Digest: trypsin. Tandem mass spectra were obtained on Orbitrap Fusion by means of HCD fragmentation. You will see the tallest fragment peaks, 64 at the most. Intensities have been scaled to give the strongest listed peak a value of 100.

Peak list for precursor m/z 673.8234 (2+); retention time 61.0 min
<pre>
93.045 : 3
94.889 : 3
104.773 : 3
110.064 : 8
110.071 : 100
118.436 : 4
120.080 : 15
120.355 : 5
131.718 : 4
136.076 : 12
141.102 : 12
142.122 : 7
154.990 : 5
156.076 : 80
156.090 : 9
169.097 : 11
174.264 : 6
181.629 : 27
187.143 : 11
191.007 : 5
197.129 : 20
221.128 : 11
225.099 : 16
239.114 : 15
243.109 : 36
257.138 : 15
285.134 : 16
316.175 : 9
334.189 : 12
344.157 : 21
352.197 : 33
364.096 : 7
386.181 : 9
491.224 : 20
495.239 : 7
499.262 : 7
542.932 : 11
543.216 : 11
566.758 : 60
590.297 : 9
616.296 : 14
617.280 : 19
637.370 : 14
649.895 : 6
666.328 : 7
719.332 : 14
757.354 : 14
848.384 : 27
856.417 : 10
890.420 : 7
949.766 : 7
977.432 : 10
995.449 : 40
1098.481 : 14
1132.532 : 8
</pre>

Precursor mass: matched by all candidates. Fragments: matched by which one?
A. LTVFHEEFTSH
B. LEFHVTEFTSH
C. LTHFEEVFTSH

C: LTHFEEVFTSH.

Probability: 0.99
Assigned peaks: 156.076 y(1), 243.109 y(2), 344.157 y(3), 491.224 y(4), 590.297 y(5), 719.332 y(6), 848.384 y(7), 995.449 y(8), 566.758 y(9)²⁺, 617.280 y(10)²⁺, 352.197 b(3), 499.262 b(4), 757.354 b(6), 856.417 b(7), 225.099 y(2)-H2O, 977.432 y(8)-H2O, 197.129 b(2)-H2O, 334.189 b(3)-H2O, 187.143 a(2), 239.114 int TH, 257.138 int HF-CO, 285.134 int HF, 386.181 int THF, 543.216 int HFEE, 110.071 H immonium, 120.080 F immonium